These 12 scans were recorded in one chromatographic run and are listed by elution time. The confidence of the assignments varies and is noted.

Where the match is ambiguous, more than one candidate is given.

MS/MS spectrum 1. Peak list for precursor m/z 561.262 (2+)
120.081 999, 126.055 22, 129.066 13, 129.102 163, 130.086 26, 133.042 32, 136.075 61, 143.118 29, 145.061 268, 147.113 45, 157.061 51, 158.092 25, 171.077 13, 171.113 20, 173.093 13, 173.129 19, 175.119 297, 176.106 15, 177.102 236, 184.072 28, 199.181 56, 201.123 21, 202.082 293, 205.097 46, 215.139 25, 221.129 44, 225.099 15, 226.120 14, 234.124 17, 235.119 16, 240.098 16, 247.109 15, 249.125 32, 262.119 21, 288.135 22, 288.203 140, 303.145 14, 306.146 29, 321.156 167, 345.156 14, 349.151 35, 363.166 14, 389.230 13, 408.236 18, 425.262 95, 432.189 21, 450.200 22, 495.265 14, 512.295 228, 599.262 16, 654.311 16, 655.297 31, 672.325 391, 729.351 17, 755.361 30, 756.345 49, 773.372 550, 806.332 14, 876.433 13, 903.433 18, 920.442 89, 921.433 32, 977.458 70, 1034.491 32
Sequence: SGGFTC[Carbamidomethyl]SHLR (high, 99%)
Modified residues: carbamidomethylation on C6 | Elemental formula: C46H72N16O15S | Theoretical neutral mass: 1120.5084 Da | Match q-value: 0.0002 | Observed mass: 1120.509 Da
Annotation: imm F at 120.08, imm C(cam) at 133.04, b(2) at 145.06, y(1)-17 at 158.09, y(1) at 175.12, internal GF-28 at 177.10, b(3)-18 at 184.07, b(3) at 202.08, internal GF at 205.10, internal FT-28 at 221.13, internal SH at 225.10, internal FT at 249.13, internal GGF at 262.12, internal GFT-18 at 288.14, y(2) at 288.20, internal GFT at 306.15, a(4) at 321.16, b(4) at 349.15, internal GGFT at 363.17, y(3)-17 at 408.24, y(3) at 425.26, b(5)-18 at 432.19, b(5) at 450.20, y(4)-17 at 495.27, y(4) at 512.30, y(5)-18 at 654.31, y(5)-17 at 655.30, y(5) at 672.33, y(6)-18 at 755.36, y(6)-17 at 756.35, y(6) at 773.37, y(7) at 920.44, y(8) at 977.46, y(9) at 1034.49

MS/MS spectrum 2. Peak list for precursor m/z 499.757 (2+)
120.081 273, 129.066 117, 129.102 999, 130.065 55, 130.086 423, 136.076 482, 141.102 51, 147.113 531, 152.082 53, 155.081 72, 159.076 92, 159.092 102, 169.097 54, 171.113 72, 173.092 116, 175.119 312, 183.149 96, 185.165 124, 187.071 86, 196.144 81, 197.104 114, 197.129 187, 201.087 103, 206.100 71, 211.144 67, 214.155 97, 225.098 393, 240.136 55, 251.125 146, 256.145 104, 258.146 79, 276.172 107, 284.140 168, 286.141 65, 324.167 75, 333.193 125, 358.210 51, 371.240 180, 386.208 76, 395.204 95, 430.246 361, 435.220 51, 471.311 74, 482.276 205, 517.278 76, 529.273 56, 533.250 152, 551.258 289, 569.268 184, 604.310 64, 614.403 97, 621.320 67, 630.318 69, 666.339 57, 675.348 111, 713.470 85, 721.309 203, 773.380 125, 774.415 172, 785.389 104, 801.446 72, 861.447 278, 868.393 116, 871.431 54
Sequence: HSVASSPWK (high, 99%)
Modified residues: none | Elemental formula: C45H67N13O13 | Theoretical neutral mass: 997.4981 Da | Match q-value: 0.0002 | Observed mass: 997.499 Da
Annotation: y(1)-18 at 129.10, y(1)-17 at 130.09, y(1) at 147.11, imm W at 159.09, a(2) at 197.10, b(2) at 225.10, internal SVA-18 at 240.14, internal SVA at 258.15, b(3) at 324.17, y(2) at 333.19, b(4) at 395.20, y(3) at 430.25, y(4) at 517.28, b(6)-18 at 551.26, b(6) at 569.27, y(5) at 604.31, y(6) at 675.35, y(7) at 774.42, y(8) at 861.45

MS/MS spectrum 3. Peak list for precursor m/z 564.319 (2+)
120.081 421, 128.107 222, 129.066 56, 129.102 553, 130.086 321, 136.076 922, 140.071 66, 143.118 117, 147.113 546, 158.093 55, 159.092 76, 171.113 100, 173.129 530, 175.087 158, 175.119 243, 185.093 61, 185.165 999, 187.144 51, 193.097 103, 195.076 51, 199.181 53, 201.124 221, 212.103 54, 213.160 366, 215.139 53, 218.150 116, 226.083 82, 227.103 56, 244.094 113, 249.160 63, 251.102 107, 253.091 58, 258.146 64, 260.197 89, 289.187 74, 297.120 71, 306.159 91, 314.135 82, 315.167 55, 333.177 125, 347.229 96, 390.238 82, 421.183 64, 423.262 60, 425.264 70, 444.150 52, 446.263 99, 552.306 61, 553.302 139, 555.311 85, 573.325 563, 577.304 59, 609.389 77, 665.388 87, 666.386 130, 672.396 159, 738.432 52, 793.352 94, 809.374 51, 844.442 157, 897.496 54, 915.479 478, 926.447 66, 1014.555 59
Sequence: IVAGDVPESLK (high, 99%)
Modified residues: none | Elemental formula: C50H86N12O17 | Theoretical neutral mass: 1126.6234 Da | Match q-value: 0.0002 | Observed mass: 1126.623 Da
Annotation: y(1)-18 at 129.10, y(1)-17 at 130.09, y(1) at 147.11, a(2) at 185.17, b(2) at 213.16, internal AGD at 244.09, y(2) at 260.20, internal PES at 314.14, y(3) at 347.23, b(6) at 555.31, y(5) at 573.33, y(6) at 672.40, y(8) at 844.44, y(9) at 915.48, y(10) at 1014.56

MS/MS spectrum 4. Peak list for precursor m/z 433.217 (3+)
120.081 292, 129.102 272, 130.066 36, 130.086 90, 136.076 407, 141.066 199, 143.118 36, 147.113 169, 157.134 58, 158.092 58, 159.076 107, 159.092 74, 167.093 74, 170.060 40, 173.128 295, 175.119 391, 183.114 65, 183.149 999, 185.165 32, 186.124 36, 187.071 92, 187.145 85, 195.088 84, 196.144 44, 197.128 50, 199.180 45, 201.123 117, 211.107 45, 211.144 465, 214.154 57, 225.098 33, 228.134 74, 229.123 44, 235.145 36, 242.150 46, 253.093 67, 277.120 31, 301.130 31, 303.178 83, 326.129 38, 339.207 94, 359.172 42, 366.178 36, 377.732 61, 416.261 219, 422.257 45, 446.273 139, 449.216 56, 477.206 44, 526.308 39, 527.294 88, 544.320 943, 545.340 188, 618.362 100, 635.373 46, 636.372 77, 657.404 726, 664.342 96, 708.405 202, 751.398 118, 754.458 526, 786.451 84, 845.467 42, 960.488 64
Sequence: ADMGHPAPFNLK (fairly high, 90%)
Modified residues: none | Elemental formula: C58H88N16O16S | Theoretical neutral mass: 1296.6285 Da | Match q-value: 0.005 | Observed mass: 1296.629 Da
Annotation: imm F at 120.08, y(1)-18 at 129.10, y(1)-17 at 130.09, y(1) at 147.11, a(2) at 159.08, b(2) at 187.07, y(5) at 618.36, y(7) at 786.45

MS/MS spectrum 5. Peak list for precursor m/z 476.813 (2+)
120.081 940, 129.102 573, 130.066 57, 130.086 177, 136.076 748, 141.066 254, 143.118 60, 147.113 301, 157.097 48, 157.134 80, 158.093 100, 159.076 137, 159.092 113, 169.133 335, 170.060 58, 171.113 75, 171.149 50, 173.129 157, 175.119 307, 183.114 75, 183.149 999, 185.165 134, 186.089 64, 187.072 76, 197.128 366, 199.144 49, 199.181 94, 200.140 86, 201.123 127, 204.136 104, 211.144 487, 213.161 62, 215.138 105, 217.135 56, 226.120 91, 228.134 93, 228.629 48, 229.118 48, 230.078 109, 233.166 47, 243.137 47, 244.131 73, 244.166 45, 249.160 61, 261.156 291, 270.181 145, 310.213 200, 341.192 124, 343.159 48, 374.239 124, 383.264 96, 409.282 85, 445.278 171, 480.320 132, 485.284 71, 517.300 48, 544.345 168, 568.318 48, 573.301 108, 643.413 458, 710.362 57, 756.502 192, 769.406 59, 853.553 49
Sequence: VPIVVAINK (high, 99%)
Modified residues: none | Elemental formula: C45H81N11O11 | Theoretical neutral mass: 951.6117 Da | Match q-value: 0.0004 | Observed mass: 951.611 Da
Annotation: y(1)-18 at 129.10, y(1)-17 at 130.09, y(1) at 147.11, a(2) at 169.13, b(2) at 197.13, y(2)-17 at 244.13, y(2) at 261.16, internal VVA at 270.18, b(3) at 310.21, y(3) at 374.24, internal IVVA at 383.26, b(4) at 409.28, y(4) at 445.28, internal PIVVA at 480.32, y(5) at 544.35, y(6) at 643.41, y(7) at 756.50, y(8) at 853.55

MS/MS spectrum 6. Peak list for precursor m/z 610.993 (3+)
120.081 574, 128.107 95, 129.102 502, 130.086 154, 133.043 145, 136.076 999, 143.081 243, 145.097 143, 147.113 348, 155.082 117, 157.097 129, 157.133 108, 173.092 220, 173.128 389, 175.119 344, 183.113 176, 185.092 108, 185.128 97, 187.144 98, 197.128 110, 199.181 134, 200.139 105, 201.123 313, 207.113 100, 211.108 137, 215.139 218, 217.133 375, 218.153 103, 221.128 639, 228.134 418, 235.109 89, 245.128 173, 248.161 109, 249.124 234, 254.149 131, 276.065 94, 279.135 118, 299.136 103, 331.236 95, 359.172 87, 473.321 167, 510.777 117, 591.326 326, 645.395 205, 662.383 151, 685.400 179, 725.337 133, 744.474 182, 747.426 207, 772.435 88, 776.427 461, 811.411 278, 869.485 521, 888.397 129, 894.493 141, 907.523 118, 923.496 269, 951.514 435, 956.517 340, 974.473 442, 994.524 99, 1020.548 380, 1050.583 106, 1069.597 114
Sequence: LNFASGTALSPSPDGLKR (fairly high, 90%)
Modified residues: none | Elemental formula: C80H131N23O26 | Theoretical neutral mass: 1829.9636 Da | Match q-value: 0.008 | Observed mass: 1829.957 Da
Annotation: imm F at 120.08, y(1) at 175.12, a(2) at 200.14, b(2)-17 at 211.11, b(2) at 228.13, y(4) at 473.32, y(6) at 685.40, y(7) at 772.44, y(8) at 869.49, y(9) at 956.52, y(10) at 1069.60

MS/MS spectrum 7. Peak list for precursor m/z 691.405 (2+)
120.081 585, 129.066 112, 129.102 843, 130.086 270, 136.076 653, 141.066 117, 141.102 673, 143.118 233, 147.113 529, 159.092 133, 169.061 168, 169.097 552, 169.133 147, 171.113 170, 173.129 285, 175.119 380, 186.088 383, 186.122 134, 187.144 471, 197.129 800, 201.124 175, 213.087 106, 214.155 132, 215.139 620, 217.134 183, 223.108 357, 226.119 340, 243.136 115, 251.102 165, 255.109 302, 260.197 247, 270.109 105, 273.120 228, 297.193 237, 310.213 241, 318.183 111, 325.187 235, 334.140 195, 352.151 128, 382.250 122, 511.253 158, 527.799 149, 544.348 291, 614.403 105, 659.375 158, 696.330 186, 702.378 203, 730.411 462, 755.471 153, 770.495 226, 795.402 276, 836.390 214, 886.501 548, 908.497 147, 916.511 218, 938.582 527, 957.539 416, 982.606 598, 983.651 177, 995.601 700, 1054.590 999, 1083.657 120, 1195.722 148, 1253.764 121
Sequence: ITIPAGVADGQVIK (high, 99%)
Modified residues: none | Elemental formula: C62H108N16O19 | Theoretical neutral mass: 1380.7977 Da | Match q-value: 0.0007 | Observed mass: 1380.795 Da
Annotation: y(1)-18 at 129.10, y(1)-17 at 130.09, y(1) at 147.11, a(2) at 187.14, b(2)-18 at 197.13, b(2) at 215.14, internal PAG at 226.12, y(2) at 260.20, b(3)-18 at 310.21, internal PAGV at 325.19, internal PAGVAD at 511.25, y(11)^2 at 527.80, y(5) at 544.35, y(6) at 659.38, y(7) at 730.41, y(9) at 886.50, y(10) at 957.54, y(11) at 1054.59

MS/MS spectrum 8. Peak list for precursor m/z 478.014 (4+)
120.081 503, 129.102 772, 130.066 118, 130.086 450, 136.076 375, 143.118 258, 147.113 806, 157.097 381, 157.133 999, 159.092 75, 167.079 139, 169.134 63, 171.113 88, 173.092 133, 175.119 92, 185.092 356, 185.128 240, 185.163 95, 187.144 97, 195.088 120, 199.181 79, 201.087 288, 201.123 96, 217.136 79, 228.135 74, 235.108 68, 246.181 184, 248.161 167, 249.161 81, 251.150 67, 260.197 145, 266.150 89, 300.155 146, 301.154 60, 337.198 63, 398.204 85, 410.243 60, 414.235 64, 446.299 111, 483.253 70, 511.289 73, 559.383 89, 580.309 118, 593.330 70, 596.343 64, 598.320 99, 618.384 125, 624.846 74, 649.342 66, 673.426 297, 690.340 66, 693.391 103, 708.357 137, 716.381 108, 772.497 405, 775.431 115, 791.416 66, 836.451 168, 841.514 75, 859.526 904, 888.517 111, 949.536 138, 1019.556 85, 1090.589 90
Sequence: VGIGHGNLAAMLLREETK (low, 45%); else VGLGHGNLAAMLLREETK (low, 45%)
Leucine and isoleucine cannot be told apart here.
Observed mass: 1908.027 Da
Annotation for the first candidate: a(2) at 129.10, y(1)-17 at 130.09, y(1) at 147.11, b(2) at 157.10, internal GIG at 228.14, y(2) at 248.16, b(14)-18^2 at 693.39, y(6) at 775.43, y(7) at 888.52, y(8) at 1019.56, y(9) at 1090.59

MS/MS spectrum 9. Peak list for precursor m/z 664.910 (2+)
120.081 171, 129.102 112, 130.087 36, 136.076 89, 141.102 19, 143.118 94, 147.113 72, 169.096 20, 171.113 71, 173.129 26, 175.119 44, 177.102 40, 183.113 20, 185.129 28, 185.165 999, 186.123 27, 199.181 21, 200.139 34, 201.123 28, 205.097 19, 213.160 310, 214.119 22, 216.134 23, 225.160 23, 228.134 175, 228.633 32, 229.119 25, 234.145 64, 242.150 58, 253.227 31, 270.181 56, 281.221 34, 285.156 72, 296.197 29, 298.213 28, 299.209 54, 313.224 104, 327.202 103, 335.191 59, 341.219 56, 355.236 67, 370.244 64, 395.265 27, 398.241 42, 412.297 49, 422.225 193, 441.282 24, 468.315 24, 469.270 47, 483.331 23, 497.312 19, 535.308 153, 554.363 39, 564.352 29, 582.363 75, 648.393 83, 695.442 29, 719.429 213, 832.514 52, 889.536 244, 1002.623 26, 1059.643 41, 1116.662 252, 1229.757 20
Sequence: VLGGLGIAIISTSK (high, 99%)
Modified residues: none | Elemental formula: C60H109N15O18 | Theoretical neutral mass: 1327.8075 Da | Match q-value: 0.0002 | Observed mass: 1327.805 Da
Annotation: y(1)-18 at 129.10, y(1)-17 at 130.09, internal LG-28 at 143.12, y(1) at 147.11, internal LG at 171.11, internal IS-28 at 173.13, internal IS-18 at 183.11, internal IA at 185.13, a(2) at 185.17, internal IS at 201.12, b(2) at 213.16, y(2)-18 at 216.13, internal LGG at 228.13, y(2) at 234.15, internal GIA at 242.15, b(3) at 270.18, internal GGLG at 285.16, internal IAI at 298.21, a(4) at 299.21, b(4) at 327.20, y(3) at 335.19, internal LGGL at 341.22, internal LGIA at 355.24, y(4) at 422.23, b(6) at 497.31, y(5) at 535.31, y(6) at 648.39, y(7) at 719.43, y(8) at 832.51, y(9) at 889.54, y(10) at 1002.62, y(11) at 1059.64, y(12) at 1116.66, y(13) at 1229.76

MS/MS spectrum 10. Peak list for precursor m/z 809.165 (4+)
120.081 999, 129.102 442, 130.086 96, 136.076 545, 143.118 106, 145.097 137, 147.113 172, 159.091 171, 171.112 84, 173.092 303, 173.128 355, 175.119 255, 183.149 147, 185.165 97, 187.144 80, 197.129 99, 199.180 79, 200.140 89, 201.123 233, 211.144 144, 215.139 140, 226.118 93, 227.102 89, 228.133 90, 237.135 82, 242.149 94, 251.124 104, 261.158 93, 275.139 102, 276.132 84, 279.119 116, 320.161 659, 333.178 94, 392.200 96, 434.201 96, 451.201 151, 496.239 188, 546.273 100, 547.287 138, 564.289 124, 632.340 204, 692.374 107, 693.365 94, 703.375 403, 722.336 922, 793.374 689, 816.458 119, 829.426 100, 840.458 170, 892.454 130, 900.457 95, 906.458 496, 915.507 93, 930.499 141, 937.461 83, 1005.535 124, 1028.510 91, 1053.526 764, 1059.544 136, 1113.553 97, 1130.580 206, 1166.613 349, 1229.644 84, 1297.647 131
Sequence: HVDINIAEIKQPDMDATLVAENIASQLER (fairly high, 90%)
Modified residues: none | Elemental formula: C138H229N39O48S | Theoretical neutral mass: 3232.6398 Da | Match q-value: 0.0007 | Observed mass: 3232.631 Da
Annotation: y(1) at 175.12, b(2) at 237.14, y(5) at 632.34, b(6) at 692.37, y(6) at 703.38, y(7) at 816.46, b(8) at 892.45, y(8) at 930.50, b(17)-18^2 at 937.46, b(9) at 1005.54, y(9) at 1059.54, y(10)-17 at 1113.55, y(10) at 1130.58, y(11) at 1229.64

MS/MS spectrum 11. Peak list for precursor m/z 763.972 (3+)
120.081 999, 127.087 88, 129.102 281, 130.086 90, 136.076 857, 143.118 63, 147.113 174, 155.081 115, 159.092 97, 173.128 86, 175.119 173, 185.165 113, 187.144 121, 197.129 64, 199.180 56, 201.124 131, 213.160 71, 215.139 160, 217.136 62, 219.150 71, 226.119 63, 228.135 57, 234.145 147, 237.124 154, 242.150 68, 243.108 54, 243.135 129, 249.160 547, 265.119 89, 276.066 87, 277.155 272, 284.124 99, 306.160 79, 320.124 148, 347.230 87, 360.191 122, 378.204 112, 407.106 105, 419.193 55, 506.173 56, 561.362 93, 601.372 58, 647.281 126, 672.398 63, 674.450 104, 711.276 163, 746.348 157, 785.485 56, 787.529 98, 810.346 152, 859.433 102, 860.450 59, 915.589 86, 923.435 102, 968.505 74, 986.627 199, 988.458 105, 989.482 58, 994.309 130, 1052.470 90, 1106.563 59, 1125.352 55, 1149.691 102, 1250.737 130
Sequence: C[Carbamidomethyl]DMVDDEEMLELVEM[Oxidation]EMR (fairly high, 85%); else something else (very low, 15%)
Modified residues: carbamidomethylation on C1 and oxidation on M15 | Elemental formula: C90H148N22O37S5 | Theoretical neutral mass: 2288.8979 Da | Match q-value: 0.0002 | Observed mass: 2288.894 Da
Annotation: y(1) at 175.12, b(2) at 276.07, y(2) at 306.16, b(3) at 407.11, b(4) at 506.17, y(5)-64 at 647.28, y(5) at 711.28, y(6)-64 at 746.35, y(6) at 810.35, y(7)-64 at 859.43, y(7) at 923.44, b(8) at 994.31, y(8) at 1052.47, b(9) at 1125.35

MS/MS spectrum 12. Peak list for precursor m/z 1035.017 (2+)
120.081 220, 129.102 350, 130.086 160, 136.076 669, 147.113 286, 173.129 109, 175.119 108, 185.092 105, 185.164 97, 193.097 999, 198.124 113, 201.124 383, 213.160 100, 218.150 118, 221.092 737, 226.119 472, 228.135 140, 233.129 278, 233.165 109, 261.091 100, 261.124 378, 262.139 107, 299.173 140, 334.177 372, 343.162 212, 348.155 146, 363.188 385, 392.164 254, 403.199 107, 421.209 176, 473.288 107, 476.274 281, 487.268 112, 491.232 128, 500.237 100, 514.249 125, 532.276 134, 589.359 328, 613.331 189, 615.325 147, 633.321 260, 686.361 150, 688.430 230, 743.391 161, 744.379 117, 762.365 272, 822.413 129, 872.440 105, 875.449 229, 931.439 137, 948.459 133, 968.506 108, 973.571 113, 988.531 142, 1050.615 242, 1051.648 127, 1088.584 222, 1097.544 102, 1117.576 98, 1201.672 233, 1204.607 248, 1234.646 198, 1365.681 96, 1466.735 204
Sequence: LNDFITMGELIAYDALNR (fairly high, 90%)
Modified residues: none | Elemental formula: C92H145N23O29S | Theoretical neutral mass: 2068.0299 Da | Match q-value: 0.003 | Observed mass: 2068.019 Da
Annotation: imm F at 120.08, imm Y at 136.08, y(1) at 175.12, b(2) at 228.14, b(3) at 343.16, y(4) at 473.29, y(7) at 822.41, y(11) at 1234.65, y(12) at 1365.68, y(13) at 1466.74

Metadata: Protein digestion was performed with trypsin. The instrument in this experiment was Q Exactive HF; ions were fragmented by HCD.